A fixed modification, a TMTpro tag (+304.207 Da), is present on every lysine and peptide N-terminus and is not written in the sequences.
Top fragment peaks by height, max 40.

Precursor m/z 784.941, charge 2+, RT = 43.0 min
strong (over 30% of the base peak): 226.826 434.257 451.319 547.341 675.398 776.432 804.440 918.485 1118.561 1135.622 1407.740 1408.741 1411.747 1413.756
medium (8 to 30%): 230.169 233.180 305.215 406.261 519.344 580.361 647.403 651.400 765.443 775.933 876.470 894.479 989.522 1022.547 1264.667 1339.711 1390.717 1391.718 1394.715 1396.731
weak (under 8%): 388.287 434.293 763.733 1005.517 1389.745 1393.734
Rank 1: ELQENAEK
P(correct): 99%
Also possible: none close
Modified residues: only the fixed ones
Chemical formula: C55[13C]14H115N13[15N]4O23
Bond coverage: 7 of 7
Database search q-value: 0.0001
Protein match: Putative haloacid dehalogenase-like hydrolase (Bd0205, Q6MR89)
Residues: 231-238
Measured neutral mass: 1567.867 Da
Fragment annotation: 305.215 [tag ion]; 406.261 [a1]; 434.257 [b1]; 434.293 [y1-NH3]; 451.319 [y1]; 519.344 [a2]; 547.341 [b2]; 580.361 [y2]; 647.403 [a3]; 651.400 [y3]; 675.398 [b3]; 765.443 [y4]; 775.933 [precursor-H2O^2]; 776.432 [precursor-NH3^2]; 804.440 [b4]; 876.470 [y5-H2O]; 894.479 [y5]; 918.485 [b5]; 989.522 [b6]; 1005.517 [y6-NH3]; 1022.547 [y6]; 1118.561 [b7]; 1135.622 [y7]

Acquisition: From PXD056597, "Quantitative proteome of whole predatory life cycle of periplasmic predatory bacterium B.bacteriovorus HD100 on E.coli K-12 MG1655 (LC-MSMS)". Species of origin: Bdellovibrio bacteriovorus HD100. Conditions of this sample: strain: HD100 and K-12 MG1655; material: cell pellet; genotype: wild type; medium: Ca/HEPES buffer. Cleavage enzyme: trypsin. Spectrometer: Orbitrap Fusion Lumos.